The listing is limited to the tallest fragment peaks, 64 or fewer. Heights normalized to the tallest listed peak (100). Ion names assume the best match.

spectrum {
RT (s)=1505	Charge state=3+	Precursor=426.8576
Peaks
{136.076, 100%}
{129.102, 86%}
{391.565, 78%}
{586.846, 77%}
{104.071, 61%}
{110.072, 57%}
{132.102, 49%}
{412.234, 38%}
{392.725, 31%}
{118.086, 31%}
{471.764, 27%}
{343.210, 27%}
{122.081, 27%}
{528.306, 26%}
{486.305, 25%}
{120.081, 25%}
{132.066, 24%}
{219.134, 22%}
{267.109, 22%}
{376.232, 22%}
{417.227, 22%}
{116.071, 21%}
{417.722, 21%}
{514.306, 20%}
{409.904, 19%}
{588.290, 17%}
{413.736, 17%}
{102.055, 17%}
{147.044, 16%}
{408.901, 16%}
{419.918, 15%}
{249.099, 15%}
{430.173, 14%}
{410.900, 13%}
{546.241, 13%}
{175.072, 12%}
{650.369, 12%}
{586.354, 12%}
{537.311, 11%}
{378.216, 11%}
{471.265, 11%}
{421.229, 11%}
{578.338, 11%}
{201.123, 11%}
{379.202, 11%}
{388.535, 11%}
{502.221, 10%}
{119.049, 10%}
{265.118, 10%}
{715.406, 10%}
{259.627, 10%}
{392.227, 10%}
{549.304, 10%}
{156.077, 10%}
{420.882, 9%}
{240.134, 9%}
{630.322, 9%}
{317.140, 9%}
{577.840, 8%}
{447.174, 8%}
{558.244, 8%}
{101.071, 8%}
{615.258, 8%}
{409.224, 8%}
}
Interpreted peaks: Imm-E at 102.06; Imm-H at 110.07; y1 at 132.10; Imm-Y at 136.08; y2-H2O at 201.12; y2 at 219.13; a2 at 265.12; b3 at 430.17; b5 at 615.26
Ranked matches: {"YEHANDDKSSL": "very strong, 99%"}
PTMs: none; Calculated mass: 1277.5524 Da; Intensity explained: 21%; Backbone bonds with an ion: 4 of 10; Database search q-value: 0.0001; Measured neutral mass: 1277.551 Da

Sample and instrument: The sample was obtained from Homo sapiens. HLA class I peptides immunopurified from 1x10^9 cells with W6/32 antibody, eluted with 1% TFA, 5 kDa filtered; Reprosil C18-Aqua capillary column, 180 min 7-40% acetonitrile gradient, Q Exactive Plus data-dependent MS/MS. There was no protease digestion in this experiment. Fragment ions were generated by HCD.